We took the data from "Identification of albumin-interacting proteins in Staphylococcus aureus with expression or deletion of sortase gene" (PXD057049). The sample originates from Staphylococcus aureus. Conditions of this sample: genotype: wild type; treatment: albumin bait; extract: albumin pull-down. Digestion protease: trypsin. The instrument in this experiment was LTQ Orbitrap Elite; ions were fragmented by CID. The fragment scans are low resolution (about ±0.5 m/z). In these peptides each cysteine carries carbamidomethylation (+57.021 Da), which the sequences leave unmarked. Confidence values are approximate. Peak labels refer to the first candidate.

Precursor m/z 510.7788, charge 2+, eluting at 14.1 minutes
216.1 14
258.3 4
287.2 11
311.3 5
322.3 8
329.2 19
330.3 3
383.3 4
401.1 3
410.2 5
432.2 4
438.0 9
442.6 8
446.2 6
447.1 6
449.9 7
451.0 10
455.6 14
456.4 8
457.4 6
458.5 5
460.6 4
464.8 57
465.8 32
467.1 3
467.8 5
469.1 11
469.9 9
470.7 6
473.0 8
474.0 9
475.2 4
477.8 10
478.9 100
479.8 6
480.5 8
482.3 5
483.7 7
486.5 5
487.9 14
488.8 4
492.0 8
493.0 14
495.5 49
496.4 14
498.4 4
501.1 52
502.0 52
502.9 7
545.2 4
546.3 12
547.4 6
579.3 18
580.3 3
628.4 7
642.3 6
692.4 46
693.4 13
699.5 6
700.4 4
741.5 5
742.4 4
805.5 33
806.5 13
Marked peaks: 216.1 b2, 322.3 y2, 329.2 b3, 502.0 parent-H2O++, 579.3 y4, 580.3 y4 isotope, 692.4 y5, 693.4 y5 isotope, 699.5 b6, 805.5 y6, 806.5 y6 isotope
Putative peptide: SKIIQEM[+15.9949]R (99%)
Mods: oxidation on M7; Molecular formula: C42H77N13O14S; Mass error: -0.3 ppm; Matched intensity: 27%; Backbone bonds with an ion: 4 of 7; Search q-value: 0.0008; Order not fixed by the main ion series: S1-K2, Q5-E6, M7-R8